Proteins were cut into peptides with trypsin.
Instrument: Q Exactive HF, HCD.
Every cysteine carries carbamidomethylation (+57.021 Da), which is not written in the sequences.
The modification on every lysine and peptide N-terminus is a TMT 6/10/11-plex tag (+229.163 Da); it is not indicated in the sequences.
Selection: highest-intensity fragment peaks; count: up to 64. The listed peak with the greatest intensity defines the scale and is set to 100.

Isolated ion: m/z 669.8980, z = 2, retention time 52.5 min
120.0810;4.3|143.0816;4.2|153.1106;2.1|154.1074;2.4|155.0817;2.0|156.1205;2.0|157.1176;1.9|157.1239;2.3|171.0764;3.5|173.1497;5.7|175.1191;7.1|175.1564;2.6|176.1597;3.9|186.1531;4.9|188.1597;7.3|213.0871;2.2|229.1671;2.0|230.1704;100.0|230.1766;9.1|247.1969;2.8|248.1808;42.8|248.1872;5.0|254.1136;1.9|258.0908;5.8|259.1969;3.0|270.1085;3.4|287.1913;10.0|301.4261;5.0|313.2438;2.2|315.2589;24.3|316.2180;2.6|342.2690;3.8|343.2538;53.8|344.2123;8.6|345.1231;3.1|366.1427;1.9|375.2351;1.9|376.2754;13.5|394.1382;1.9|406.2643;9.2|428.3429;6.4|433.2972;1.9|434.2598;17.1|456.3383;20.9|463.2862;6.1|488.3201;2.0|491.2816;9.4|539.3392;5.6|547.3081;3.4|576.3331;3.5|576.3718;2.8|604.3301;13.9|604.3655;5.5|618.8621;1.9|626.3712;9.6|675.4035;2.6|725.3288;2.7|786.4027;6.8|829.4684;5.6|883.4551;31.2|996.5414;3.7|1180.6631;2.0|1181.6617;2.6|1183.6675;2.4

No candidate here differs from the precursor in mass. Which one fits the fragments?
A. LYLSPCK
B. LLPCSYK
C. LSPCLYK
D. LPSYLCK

B, i.e. LLPCSYK. Match counts for b and y ions: 3 for A, 8 for B, 4 for C and 3 for D.

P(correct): 99%
Annotation: 230.1704 -> intact tag, 315.2589 -> a1, 343.2538 -> b1, 345.1231 -> PCS internal, 376.2754 -> y1, 428.3429 -> a2, 456.3383 -> b2, 539.3392 -> y2, 626.3712 -> y3, 786.4027 -> y4, 883.4551 -> y5, 996.5414 -> y6